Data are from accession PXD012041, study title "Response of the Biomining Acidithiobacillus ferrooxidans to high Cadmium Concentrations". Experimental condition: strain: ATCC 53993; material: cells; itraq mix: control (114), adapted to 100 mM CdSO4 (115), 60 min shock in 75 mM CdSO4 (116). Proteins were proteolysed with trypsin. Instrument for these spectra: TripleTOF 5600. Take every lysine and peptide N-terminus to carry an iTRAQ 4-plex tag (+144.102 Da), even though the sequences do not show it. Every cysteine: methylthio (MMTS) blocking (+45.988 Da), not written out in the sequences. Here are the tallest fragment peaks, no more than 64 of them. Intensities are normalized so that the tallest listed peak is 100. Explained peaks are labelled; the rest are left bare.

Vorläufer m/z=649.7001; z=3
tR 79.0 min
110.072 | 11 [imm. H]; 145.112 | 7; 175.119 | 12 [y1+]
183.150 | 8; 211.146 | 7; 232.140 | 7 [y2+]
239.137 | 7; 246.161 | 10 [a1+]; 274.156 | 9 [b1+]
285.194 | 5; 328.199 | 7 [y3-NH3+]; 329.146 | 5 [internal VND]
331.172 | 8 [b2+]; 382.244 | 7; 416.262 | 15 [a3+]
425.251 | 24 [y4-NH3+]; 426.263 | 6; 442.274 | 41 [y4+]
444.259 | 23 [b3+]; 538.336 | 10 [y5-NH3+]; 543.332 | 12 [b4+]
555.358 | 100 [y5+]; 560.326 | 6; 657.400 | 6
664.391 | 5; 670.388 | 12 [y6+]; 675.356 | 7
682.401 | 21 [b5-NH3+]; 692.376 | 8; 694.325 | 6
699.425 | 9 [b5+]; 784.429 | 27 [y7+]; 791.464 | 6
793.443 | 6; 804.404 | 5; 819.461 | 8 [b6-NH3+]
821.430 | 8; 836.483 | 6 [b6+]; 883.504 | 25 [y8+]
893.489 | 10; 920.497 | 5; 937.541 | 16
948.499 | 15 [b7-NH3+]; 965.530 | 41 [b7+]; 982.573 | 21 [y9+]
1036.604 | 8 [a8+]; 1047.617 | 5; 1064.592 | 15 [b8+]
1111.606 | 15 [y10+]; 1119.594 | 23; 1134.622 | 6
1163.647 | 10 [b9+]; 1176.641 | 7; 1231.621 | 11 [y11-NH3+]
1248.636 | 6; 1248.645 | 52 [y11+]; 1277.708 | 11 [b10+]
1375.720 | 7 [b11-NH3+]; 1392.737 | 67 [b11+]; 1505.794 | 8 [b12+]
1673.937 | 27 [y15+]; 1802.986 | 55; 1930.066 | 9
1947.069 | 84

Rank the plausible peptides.
EGIVRHEVVNDLPLGR - 99%

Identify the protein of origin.
Thioredoxin peroxidase (DN052_02080, A0A2W1KHJ0), residues 134 to 149.

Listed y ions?
y1, y2, y4, y5, y6, y7, y8, y9, y10, y11 and y15.